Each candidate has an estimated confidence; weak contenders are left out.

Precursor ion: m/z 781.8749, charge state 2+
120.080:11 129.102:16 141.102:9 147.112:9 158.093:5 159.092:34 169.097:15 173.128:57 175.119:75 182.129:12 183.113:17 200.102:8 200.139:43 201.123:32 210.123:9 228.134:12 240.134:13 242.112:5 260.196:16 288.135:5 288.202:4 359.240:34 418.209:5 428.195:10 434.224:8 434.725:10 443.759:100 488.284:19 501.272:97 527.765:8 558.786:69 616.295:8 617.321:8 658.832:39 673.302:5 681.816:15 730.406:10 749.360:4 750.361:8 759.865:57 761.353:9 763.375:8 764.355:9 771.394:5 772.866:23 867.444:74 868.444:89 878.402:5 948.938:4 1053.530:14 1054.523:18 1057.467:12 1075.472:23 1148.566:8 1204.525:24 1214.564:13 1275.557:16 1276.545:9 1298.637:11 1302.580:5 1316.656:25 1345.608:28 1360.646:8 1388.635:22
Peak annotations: y1 +R = 175.119, y2 +I = 288.202, y3 +A = 359.240, y4 +E = 488.284, y5 +E = 617.321, y6 +L = 730.406, y7^2 +R = 443.759, y8^2 +D = 501.272, y9^2 +D = 558.786, y10^2 +D = 616.295, y11^2 +M = 681.816, b2 +TV = 201.123, b9 = 1075.472, b11 +EA = 1275.557, b12 +I = 1388.635, y1-NH3 = 158.093, y10-NH3 = 1214.564, y11-NH3 = 1345.608, y11-NH3^2 = 673.302, b2-H2O = 183.113, b9-H2O = 1057.467, a2 = 173.128, a12 = 1360.646, p-H2O^2 = 772.866
Sequence: TVMDDDRLEEAIR
Confidence: confident, 99%
Modifications: none; Mass error: -3.4 ppm; Backbone bonds with an ion: 11 of 12; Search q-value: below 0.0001; Organism: Paracoccus denitrificans; Order not shown by the fragments: T1-V2

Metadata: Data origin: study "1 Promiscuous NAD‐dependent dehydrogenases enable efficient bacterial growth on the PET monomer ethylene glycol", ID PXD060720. The sample was taken from Paracoccus denitrificans SD1. Conditions of this sample: material: cells. Digestion enzyme: trypsin. Acquired on Orbitrap Exploris 480 with HCD.